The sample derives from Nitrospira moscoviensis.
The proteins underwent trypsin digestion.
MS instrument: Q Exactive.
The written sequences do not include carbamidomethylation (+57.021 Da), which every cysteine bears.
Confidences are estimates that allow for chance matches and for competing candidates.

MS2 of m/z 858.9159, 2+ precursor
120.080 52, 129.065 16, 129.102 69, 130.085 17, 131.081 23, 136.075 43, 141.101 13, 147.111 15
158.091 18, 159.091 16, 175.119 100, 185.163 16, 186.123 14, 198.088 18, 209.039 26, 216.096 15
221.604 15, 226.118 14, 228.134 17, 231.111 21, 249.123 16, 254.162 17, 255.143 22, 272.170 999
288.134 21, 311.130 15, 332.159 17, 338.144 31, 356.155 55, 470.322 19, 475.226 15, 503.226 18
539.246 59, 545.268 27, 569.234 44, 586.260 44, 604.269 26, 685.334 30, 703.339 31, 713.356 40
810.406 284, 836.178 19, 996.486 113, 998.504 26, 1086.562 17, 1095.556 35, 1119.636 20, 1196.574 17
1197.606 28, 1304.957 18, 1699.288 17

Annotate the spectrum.
175.119 -> y1 +R; 272.170 -> y2 +P; 545.268 -> y5 +ASD; 713.356 -> y7 +PA; 810.406 -> y8 +P; 996.486 -> y9 +W; 1095.556 -> y10 +V; 216.096 -> b3 +SAG; 158.091 -> y1-NH3; 254.162 -> y2-H2O; 255.143 -> y2-NH3; 198.088 -> b3-H2O; 356.155 -> b5-H2O; 503.226 -> b6-H2O; 604.269 -> b7-H2O; 703.339 -> b8-H2O; 131.081 -> a2; 129.065 -> int(AG); 231.111 -> int(TF-H2O); 249.123 -> int(TF); 539.246 -> int(PPAASD); 120.080 -> immonium F; 159.091 -> immonium W

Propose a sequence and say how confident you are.
1. SAGGTFTVWPPAASDPR	99%

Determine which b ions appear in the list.
b3.

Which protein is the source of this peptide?
2-dehydropantoate 2-reductase (NITMOv2_2466, A0A0K2GDD7), residues 48 to 64.

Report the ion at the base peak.
Ion y2 is the peak at m/z 272.170: the last 2 residues (PR), charge 1+.